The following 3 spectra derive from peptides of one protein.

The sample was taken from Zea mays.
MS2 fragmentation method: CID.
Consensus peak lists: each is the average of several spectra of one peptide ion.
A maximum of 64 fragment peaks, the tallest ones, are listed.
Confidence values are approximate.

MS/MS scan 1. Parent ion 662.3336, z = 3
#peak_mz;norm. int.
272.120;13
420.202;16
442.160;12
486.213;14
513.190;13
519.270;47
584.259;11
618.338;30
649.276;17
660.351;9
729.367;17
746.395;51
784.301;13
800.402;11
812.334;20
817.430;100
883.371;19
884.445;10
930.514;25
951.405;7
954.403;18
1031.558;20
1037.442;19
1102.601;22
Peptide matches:
  AEAVDYYAATLAQVVGSEK: 99%
Explained peaks:
b3 272.120
y4 420.202
int. DYY 442.160
b5 486.213
int. DYYA 513.190
y5 519.270
y6 618.338
b6 649.276
y7-NH3 729.367
y7 746.395
y8-NH3 800.402
b7 812.334
y8 817.430
b8 883.371
y9 930.514
b9 954.403
y10 1031.558
b10-H2O 1037.442
y11 1102.601

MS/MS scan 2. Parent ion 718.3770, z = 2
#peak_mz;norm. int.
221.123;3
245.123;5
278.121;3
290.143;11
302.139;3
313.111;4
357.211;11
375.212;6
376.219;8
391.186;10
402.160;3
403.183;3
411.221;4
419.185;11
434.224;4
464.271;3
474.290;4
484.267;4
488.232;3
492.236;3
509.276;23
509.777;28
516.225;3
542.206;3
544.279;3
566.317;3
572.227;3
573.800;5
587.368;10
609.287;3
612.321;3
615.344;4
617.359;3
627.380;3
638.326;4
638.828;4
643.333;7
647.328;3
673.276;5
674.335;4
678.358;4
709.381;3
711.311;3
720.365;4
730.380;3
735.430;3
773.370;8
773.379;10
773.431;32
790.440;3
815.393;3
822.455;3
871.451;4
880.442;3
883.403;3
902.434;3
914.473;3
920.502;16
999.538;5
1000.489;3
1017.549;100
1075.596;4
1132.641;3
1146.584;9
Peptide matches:
  AAFEPFGELVEVK: 99%
Explained peaks:
int. PF 245.123
b3 290.143
int. PFG 302.139
y3-H2O 357.211
y3 375.212
a4 391.186
b4 419.185
y4 474.290
y9^2 509.276
y9^2 M+1 509.777
b5 516.225
y10^2 573.800
y5 587.368
y11-H2O^2 638.326
y11-NH3^2 638.828
int. PFGELV 643.333
y11^2 647.328
y12-NH3^2 674.335
p-H2O^2 709.381
y7 773.431
y8 920.502
y9-H2O 999.538
y9-NH3 1000.489
y9 1017.549
y10 1146.584

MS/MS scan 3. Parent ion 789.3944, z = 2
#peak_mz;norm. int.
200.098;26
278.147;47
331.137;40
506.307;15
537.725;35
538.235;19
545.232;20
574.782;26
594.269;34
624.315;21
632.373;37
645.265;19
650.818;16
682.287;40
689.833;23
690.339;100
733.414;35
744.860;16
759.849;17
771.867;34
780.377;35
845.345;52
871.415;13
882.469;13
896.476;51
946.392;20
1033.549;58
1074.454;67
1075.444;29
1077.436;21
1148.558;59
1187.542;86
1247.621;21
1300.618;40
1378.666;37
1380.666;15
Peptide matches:
  AQMVDHYTQILMK: 99%
Explained peaks:
b2 200.098
y2 278.147
b3 331.137
b9^2 537.725
b9^2 M+1 538.235
b5 545.232
y9^2 574.782
b10^2 594.269
y10^2 624.315
y5 632.373
b11^2 650.818
b6 682.287
y11^2 689.833
y6 733.414
y12-H2O^2 744.860
p-H2O^2 780.377
b7 845.345
y7 896.476
b8 946.392
y8 1033.549
b9 1074.454
b9 M+1 1075.444
y9 1148.558
b10 1187.542
y10 1247.621
b11 1300.618
y11 1378.666

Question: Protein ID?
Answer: Organelle RRM domain-containing protein 1, chloroplastic (ORRM1, C0HFE5).

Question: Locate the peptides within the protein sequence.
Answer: AEAVDYYAATLAQVVGSEK (99-117), AQMVDHYTQILMK (210-222), AAFEPFGELVEVK (317-329).

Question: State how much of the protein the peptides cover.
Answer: In residues: 45 of 398, or 11%.